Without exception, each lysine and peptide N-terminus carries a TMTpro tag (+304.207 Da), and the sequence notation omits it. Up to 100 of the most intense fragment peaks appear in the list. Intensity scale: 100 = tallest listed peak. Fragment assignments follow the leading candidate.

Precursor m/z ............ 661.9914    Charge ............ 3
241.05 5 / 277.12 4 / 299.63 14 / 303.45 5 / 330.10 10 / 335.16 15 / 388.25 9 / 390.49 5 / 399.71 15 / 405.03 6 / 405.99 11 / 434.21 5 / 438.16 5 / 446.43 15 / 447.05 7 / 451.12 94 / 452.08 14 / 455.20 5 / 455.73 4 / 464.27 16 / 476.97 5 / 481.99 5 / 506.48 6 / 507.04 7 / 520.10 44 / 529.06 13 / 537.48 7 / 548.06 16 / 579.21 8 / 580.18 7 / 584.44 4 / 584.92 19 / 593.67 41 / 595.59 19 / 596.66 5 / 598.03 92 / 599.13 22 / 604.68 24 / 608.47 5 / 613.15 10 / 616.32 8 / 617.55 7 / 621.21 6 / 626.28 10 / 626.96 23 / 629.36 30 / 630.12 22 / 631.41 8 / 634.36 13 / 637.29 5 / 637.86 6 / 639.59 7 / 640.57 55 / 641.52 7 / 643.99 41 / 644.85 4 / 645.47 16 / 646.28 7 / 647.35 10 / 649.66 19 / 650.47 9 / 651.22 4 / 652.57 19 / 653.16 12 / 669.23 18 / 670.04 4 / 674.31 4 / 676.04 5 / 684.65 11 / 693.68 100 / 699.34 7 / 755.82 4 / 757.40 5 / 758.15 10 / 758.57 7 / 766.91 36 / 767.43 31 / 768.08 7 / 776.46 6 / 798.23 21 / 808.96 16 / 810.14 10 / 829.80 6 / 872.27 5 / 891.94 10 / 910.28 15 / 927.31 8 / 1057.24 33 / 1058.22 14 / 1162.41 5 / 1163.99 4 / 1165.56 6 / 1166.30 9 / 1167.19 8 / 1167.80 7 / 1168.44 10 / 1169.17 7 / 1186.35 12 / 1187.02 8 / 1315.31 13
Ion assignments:
  451.12 y1+ +K
  598.03 y2+ +M[+15.9949]
  299.63 y2++
  669.23 y3+ +A
  335.16 y3++
  798.23 y4+ +E
  399.71 y4++
  927.31 y5+ +E
  464.27 y5++
  537.48 y6++ +F
  548.06 b2+ +NE
  1057.24 b6+
  1186.35 b7+ +E
  593.67 b7++
  1315.31 b8+ +E
  693.68 b9++ +A
  766.91 b10++ +M[+15.9949]
  651.22 y3-H2O+
  652.57 y8-H2O++
  684.65 b9-H2O++
  758.15 b10-H2O++
  520.10 a2+
  910.28 b5+ or y5-NH3+
  452.08 y1+ 13C
  599.13 y2+ 13C
  670.04 y3+ 13C
  1058.22 b6+ 13C
Leading candidate: NENM[+15.9949]TFEEAM[+15.9949]K
Posterior probability: 99%
Other contenders: nothing close
Chemical formula: C71[13C]14H136N16[15N]4O29S2 | Mass error: -2.6 ppm | Explained intensity: 49% | Bond coverage: 7 of 10 | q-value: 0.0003 | Observed mass: 1982.952 Da

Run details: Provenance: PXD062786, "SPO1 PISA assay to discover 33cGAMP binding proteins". The analysed material came from Bacillus phage SPO1. Conditions of this sample: material: phage-infected cell lysate; extract: soluble protein after heat treatment (PISA); multiplexed conditions: buffer control, 3′3′-cGAMP 200 µM, 3′3′-cGG 200 µM; heat gradient 48–58 °C. The peptides come from proteins digested with trypsin. Fragmentation by CID; spectra measured on Orbitrap Eclipse. MS2 resolution: low (0.5 m/z tolerance).